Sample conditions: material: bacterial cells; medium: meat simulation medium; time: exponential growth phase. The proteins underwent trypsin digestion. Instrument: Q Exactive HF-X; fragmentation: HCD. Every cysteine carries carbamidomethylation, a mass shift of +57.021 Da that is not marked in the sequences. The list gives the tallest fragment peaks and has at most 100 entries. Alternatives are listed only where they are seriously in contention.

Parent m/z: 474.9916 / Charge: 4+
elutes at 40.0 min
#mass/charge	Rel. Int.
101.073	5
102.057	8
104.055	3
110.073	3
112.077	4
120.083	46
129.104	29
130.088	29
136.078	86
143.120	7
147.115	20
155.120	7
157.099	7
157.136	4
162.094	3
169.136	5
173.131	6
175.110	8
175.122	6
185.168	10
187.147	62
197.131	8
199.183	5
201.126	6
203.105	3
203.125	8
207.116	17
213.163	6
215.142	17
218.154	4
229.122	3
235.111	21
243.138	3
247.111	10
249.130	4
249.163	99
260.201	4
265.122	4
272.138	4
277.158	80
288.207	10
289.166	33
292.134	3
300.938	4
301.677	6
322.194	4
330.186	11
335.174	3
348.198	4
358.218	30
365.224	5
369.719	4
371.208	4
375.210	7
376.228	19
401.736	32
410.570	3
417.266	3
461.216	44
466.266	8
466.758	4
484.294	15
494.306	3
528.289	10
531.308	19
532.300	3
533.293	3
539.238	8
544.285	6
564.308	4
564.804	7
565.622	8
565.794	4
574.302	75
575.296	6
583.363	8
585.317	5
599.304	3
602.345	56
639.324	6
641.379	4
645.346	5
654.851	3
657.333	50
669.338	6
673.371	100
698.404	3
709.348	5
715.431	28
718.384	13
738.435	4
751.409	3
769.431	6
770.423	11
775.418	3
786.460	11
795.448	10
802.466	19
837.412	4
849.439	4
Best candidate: TTGM(+15.99)DHDLSKGPFYAIK
Confidence: 90%
Next best: -
Formula: C84H129N21O27S
Error: +15.0 ppm
Share of listed intensity explained: 18%
Cleavages seen: 8 of 16
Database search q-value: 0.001
Protein match: Flavocytochrome c (CKN69_03050, A0A5F0MG62)
Protein positions: 418-434
Taxon: Carnobacterium divergens
Residues whose order the peaks leave open: G3-K10, Y14-A15
Peak identities:
147.115  y1
260.201  y2
494.306  y4
641.379  y5
738.435  y6
369.719  y6^2+
795.448  y7
565.622  y15^3+
599.304  y16^3+
203.105  b2
129.104  y1-H2O
130.088  y1-NH3
175.110  a2
104.055  imm. M
110.073  imm. H
120.083  imm. F
136.078  imm. Y
Probably co-isolated: YLVLGDNR/2 at m/z 475.26, with y1 175.122, b2 277.158, y2 289.166, b3 376.228, y4 461.216, y5 574.302, y6 673.371, y7 786.460